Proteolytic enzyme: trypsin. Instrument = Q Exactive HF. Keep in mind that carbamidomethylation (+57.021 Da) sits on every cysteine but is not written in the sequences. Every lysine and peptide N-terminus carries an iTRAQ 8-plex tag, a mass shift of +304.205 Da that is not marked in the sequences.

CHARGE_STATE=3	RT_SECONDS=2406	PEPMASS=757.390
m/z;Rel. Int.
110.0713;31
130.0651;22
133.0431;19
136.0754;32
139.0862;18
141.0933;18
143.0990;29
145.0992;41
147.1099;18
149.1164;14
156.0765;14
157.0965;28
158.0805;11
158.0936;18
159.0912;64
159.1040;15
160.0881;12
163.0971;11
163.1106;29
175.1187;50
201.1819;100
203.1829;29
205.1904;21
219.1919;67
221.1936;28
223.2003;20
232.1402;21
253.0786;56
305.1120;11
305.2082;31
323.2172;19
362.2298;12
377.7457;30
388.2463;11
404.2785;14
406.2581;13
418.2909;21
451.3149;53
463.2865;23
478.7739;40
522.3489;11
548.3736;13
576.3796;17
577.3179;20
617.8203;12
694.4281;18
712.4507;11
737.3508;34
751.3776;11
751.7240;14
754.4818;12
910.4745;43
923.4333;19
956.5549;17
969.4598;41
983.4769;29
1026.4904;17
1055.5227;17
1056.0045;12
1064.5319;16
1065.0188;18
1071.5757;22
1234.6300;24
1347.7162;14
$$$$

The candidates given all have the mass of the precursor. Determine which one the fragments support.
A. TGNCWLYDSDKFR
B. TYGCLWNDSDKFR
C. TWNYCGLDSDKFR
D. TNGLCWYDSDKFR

A.

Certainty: 99%
Labelled peaks: Imm-C(cam) (133.0431), Imm-Y (136.0754), y1-NH3 (158.0936), Imm-W (159.0912), y1 (175.1187), y3²⁺ (377.7457), b1 (406.2581), b2 (463.2865), y5²⁺ (478.7739), b3 (577.3179), y7²⁺ (617.8203), b4 (737.3508), prec-H2O³⁺ (751.3776), y3 (754.4818), b5 (923.4333), y5 (956.5549), y6 (1071.5757), y7 (1234.6300), y8 (1347.7162)